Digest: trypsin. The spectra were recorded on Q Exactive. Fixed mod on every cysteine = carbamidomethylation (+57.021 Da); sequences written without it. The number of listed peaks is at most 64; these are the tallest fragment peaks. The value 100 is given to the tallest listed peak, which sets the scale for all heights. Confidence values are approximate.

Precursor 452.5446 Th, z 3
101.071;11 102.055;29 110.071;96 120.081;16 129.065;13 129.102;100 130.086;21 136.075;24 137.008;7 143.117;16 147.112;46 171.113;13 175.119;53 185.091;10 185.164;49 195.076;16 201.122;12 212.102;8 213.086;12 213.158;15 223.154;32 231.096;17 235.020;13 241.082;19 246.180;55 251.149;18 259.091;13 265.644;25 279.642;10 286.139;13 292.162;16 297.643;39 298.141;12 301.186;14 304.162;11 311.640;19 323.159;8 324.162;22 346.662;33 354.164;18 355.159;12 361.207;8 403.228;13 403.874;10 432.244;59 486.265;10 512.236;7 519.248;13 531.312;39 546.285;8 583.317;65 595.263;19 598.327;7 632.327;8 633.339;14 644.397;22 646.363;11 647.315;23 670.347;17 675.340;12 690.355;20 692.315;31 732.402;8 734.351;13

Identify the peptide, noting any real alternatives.
HIM[Oxidation]SHSPM[Oxidation]VER
Estimated confidence: 99%

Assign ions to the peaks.
* 175.119 = y1 +R
* 304.162 = y2 +E
* 403.228 = y3 +V
* 647.315 = y5 +PM[Oxidation]
* 324.162 = y5^2
* 734.351 = y6 +S
* 251.149 = b2 +HI
* 311.640 = b5^2 +M[Oxidation]SH
* 355.159 = b6^2 +S
* 486.265 = y4-64
* 583.317 = y5-64
* 292.162 = y5-64^2
* 670.347 = y6-64
* 223.154 = a2
* 102.055 = immonium E
* 110.071 = immonium H
Looks chimeric with: EELVADVK, 2+, precursor 451.75. Ions: y1 147.112, y2 246.180, b2 259.091, y3 361.207, y4 432.244, y5 531.312, y6 644.397